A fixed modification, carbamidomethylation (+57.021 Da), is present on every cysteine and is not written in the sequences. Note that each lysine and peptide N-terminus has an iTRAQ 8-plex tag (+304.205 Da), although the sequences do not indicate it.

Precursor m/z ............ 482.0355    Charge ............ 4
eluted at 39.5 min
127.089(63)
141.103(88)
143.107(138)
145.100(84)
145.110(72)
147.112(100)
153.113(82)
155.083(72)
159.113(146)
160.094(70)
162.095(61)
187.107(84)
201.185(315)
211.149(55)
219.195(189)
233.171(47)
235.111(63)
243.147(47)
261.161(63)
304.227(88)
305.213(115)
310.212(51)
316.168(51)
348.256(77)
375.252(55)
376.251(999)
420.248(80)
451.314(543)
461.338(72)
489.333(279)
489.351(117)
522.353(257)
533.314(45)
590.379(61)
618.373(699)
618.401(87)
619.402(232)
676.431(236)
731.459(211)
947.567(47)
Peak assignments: 451.314 = y1, 522.353 = y2, 619.402 = y3, 310.212 = y3++, 676.431 = y4, 376.251 = b1, 489.333 = b2, 618.373 = b3, 731.459 = b4, 947.567 = b6-H2O, 348.256 = a1, 461.338 = a2, 590.379 = a3, 155.083 = internal-GP, 159.113 = internal-SV-CO, 187.107 = internal-SV, 261.161 = internal-LF, 305.213 = intact tag
Candidates:
* AIELFSVGQGPAK [0.99]
Molecular formula: C74[13C]14H145N21[15N]2O24 | Theoretical neutral mass: 1924.1243 Da | Matched intensity: 68% | Bond coverage: 8 of 12 | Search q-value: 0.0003 | Protein match: Glycylpeptide N-tetradecanoyltransferase 1 (Nmt1, O70310) | Residues: 95-107 | Taxon: Mus musculus | Observed mass: 1924.113 Da | Order not shown by the fragments: F5-Q9

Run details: In terms of species, the sample is from Mus musculus. Sample conditions: material: cultured fibroblast cells; time: 24 h treatment; medium: DMEM with 10% fetal bovine serum; mixed in run: normal NIH-3T3 and Ras-transformed NIH-3T3 cells treated with vehicle (DMSO), geldanamycin, PU-H71 or pochoxime A. Protein cleavage by trypsin. MS instrument: TripleTOF 5600.